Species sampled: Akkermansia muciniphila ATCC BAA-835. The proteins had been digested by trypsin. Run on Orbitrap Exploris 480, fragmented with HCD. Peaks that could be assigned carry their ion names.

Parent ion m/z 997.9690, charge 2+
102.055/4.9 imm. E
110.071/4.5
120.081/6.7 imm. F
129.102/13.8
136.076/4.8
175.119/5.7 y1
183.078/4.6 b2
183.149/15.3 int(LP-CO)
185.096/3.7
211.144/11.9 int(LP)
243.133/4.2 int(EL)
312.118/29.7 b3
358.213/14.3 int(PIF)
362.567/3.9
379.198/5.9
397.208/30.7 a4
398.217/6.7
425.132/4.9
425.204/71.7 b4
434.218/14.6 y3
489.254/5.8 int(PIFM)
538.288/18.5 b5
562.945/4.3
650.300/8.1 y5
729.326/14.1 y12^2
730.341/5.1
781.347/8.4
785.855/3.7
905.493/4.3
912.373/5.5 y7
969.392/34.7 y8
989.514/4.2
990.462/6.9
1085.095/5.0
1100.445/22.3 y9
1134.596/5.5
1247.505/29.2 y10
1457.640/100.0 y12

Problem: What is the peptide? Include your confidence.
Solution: (pyro)-QAELLPIFMGMMTDMQR, high

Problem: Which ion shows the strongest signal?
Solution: What appears at m/z 1457.640 is y12, namely the last 12 residues (PIFMGMMTDMQR), charge 1+.

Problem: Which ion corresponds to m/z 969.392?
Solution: m/z 969.392 is due to y8, that is, the last 8 residues (GMMTDMQR), charge 1+.

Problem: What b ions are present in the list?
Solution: b2, b3, b4 and b5.